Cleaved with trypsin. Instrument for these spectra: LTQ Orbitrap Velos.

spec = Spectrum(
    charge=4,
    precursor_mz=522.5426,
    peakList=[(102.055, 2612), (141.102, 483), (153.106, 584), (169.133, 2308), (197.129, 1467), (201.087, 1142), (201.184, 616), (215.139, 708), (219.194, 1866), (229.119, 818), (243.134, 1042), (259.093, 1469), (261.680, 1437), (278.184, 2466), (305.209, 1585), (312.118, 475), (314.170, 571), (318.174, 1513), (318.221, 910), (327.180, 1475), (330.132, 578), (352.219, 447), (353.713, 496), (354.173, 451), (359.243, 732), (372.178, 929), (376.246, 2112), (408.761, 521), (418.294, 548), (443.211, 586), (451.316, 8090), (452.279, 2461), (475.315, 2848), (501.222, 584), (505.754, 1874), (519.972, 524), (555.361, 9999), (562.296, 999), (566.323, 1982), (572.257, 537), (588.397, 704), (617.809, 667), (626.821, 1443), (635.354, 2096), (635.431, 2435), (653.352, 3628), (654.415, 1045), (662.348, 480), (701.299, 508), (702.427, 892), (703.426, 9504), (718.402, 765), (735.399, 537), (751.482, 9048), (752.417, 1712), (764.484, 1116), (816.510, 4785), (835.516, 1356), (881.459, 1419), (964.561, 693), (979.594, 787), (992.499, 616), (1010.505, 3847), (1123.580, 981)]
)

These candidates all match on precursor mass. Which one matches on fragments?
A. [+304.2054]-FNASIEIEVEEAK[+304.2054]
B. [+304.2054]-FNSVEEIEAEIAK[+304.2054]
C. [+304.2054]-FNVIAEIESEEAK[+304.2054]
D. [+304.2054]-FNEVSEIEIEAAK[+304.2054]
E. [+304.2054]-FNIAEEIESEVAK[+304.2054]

Answer B: [+304.2054]-FNSVEEIEAEIAK[+304.2054]. Count the b and y ions that match: 4 for A, 14 for B, 4 for C, 9 for D and 4 for E.

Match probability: 0.99
Identified fragments:
y1 451.316
y2++ 261.680
y3 635.431
y3++ 318.221
y4 764.484
y5 835.516
y6 964.561
b1 452.279
b2 566.323
b3 653.352
b4 752.417
b5 881.459
b6 1010.505
b7 1123.580
b3-H2O 635.354
b4-NH3 735.399
b6-H2O 992.499
internal IEA 314.170
internal EIEA 443.211
Imm-E 102.055
cleaved tag 305.209